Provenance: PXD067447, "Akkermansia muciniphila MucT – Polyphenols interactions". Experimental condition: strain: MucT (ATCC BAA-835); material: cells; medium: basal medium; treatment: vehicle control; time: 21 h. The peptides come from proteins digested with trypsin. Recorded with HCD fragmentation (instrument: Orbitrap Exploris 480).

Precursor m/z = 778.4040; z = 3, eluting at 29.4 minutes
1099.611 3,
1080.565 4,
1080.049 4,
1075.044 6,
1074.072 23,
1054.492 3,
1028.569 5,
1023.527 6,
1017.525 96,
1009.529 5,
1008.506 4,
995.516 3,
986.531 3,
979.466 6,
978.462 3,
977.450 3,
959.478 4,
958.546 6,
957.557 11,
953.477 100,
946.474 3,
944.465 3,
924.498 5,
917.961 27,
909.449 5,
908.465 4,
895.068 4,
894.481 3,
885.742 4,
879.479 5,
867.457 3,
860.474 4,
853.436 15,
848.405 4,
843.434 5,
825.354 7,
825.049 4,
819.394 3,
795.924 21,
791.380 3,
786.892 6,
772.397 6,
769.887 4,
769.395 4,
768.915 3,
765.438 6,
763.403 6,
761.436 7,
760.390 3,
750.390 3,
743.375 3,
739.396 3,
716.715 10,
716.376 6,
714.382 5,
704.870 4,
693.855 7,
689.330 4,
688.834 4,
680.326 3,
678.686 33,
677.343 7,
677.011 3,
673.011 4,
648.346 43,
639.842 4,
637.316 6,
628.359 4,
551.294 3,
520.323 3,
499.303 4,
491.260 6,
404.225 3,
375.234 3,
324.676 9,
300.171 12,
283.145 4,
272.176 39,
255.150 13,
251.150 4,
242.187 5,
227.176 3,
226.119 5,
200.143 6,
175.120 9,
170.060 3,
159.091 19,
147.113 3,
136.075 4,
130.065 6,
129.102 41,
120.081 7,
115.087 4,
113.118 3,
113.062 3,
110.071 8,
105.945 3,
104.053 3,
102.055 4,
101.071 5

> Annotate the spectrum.
imm(E) 102.055; imm(F) 120.081; imm(Y) 136.075; imm(W) 159.091; y1 175.120; int(LK) 242.187; a2 272.176; b2 300.171; y6++ 324.676; y4 404.225; b4 499.303; y5 551.294; y6 648.346; y18+++ 678.686; b11-NH3++ 680.326; b11++ 688.834; b11++ M+1 689.330; y19+++ 716.376; y19+++ M+1 716.715; b6 743.375; y7 761.436; p-H2O+++ 772.397; b13++ 786.892; y14++ 795.924; b14++ 843.434; y15++ 853.436; y16-NH3++ 909.449; y16++ 917.961; y17-H2O++ 944.465; y17++ 953.477; y9 957.557; y18++ 1017.525; y19++ 1074.072; b19++ 1080.049

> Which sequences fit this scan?
WLKAEDNYREAPVIPFGTAR [secure, 99%]
Further peaks fit a co-eluting peptide: MQFTHEIEQMCCVKKGCNHGPAPIPQEGNWTQSR, 5+, precursor 777.76. Ions: y4 491.260; y6 791.380; y7 848.405; y8 977.450